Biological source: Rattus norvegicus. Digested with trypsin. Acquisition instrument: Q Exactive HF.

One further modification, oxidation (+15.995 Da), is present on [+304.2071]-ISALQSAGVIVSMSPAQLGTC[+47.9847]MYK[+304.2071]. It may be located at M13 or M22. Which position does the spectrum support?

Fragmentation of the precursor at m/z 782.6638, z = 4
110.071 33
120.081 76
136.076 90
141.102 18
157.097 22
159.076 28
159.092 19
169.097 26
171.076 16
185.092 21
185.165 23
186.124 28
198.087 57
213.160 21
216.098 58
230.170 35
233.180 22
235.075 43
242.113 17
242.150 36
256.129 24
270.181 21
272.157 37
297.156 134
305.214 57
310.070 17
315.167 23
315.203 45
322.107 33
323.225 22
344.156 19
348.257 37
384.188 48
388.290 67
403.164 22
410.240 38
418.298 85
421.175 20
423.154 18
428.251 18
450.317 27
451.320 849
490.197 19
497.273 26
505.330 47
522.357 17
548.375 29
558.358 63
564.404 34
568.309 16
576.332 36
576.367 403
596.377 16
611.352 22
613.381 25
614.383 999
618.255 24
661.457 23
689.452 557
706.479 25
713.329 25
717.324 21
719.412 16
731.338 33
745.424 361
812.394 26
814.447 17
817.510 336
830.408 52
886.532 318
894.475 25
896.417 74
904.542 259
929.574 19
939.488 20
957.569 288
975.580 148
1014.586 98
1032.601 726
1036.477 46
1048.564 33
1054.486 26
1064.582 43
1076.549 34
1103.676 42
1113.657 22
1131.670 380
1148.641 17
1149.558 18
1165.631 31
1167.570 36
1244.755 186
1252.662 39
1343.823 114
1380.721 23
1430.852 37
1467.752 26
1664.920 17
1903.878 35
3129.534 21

M13, not M22, is consistent with y3 at 745.424, y4 at 896.417 and y7 at 1167.570. M13 is the site: [+304.2071]-ISALQSAGVIVSM[+15.9949]SPAQLGTC[+47.9847]MYK[+304.2071].

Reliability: 0.85
Peak annotations: imm. Y 136.076; int(PA-CO) 141.102; int(GV) 157.097; int(SA) 159.076; int(PA) 169.097; int(SP) 185.092; int(VI-CO) 185.165; int(QS-H2O) 198.087; int(VI) 213.160; int(QS) 216.098; int(SM[+15.9949]) 235.075; int(LQ) 242.150; int(SPA) 256.129; int(GVI) 270.181; int(PAQ) 297.156; tag ion 305.214; int(GTC[+47.9847]) 310.070; int(SAGV) 315.167; int(SM[+15.9949]S) 322.107; int(QSAG) 344.156; int(SPAQ) 384.188; int(M[+15.9949]SPA) 403.164; int(PAQL) 410.240; b1 418.298; int(VSM[+15.9949]S) 421.175; int(LGTC[+47.9847]) 423.154; y1 451.320; b2 505.330; a3 548.375; b3-H2O 558.358; int(PAQLGT) 568.309; b3 576.367; y2-H2O 596.377; y2 614.383; a4 661.457; b4 689.452; y3 745.424; b5 817.510; b6-H2O 886.532; y4 896.417; b6 904.542; b7-H2O 957.569; b7 975.580; b8-H2O 1014.586; b8 1032.601; y6-H2O 1036.477; y6 1054.486; a9 1103.676; b9-H2O 1113.657; b9 1131.670; y7-H2O 1149.558; y7 1167.570; b10 1244.755; b11 1343.823; b12 1430.852; b14 1664.920